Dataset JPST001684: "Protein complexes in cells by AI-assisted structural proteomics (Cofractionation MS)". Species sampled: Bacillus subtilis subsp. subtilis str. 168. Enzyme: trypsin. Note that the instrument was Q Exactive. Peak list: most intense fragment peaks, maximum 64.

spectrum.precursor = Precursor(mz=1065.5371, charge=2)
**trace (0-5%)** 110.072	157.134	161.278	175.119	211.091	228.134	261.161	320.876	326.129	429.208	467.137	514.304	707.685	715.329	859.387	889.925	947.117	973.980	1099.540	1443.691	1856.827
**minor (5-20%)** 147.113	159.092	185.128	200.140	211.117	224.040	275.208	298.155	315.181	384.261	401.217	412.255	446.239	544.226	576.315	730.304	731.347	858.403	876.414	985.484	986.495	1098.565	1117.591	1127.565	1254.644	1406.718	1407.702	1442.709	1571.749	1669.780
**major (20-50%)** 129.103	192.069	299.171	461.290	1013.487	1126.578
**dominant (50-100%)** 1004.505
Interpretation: IANLFEGMHIPTTEDWKK
Chance of being right: 99%
Elemental formula: C97H148N24O28S; Monoisotopic mass: 2129.0616 Da; Bond coverage: 12 of 17; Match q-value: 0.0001; Protein match: Ribonucleoside-diphosphate reductase subunit alpha (nrdE, P50620); Position in protein: 543-560; Taxon: Bacillus subtilis; Measured neutral mass: 2129.060 Da; Residues the ladder does not order: I1-A2, G7-M8, P11-E14
Identified fragments: {"110.072": "imm. H", "129.103": "y1-H2O", "147.113": "y1", "157.134": "a2", "159.092": "imm. W", "185.128": "b2", "200.140": "internal-NL-CO", "228.134": "internal-NL", "261.161": "internal-LF", "275.208": "y2", "299.171": "b3", "315.181": "internal-WK", "326.129": "internal-GMH", "384.261": "a4", "412.255": "b4", "446.239": "internal-ANLF", "461.290": "y3", "544.226": "internal-PTTED", "576.315": "y4", "730.304": "internal-PTTEDW", "986.495": "y8-H2O", "1004.505": "y8", "1013.487": "b9", "1117.591": "y9", "1126.578": "b10", "1254.644": "y10", "1407.702": "b13-H2O", "1442.709": "y12", "1571.749": "y13", "1669.780": "b15"}